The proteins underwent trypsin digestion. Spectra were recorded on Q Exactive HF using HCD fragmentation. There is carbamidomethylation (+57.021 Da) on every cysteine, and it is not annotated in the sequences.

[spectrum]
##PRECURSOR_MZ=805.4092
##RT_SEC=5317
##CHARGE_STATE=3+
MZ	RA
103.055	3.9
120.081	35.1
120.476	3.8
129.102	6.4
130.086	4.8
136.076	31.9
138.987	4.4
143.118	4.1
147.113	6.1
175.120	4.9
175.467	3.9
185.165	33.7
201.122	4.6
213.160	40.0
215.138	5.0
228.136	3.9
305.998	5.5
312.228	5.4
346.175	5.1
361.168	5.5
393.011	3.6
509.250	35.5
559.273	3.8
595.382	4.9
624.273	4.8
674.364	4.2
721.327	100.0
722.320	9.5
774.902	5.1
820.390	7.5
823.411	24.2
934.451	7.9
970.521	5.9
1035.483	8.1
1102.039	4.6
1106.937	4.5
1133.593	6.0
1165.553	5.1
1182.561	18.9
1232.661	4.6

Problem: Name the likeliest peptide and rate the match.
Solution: LVVLTDASGNYVFTNVPDGNYR (90%)

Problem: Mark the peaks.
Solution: 721.327 [y6] | 213.160 [b2] | 509.250 [y4] | 120.081 [Imm-F] | 185.165 [a2] | 136.076 [Imm-Y] | 1182.561 [y10] | 1035.483 [y9] | 934.451 [y8] | 820.390 [y7] | 1133.593 [b11] | 970.521 [b10] | 361.168 [y6++] | 312.228 [b3] | 215.138 [int(LT)] | 175.120 [y1] | 624.273 [y5] | 1232.661 [b12]

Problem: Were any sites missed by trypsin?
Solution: No missed sites.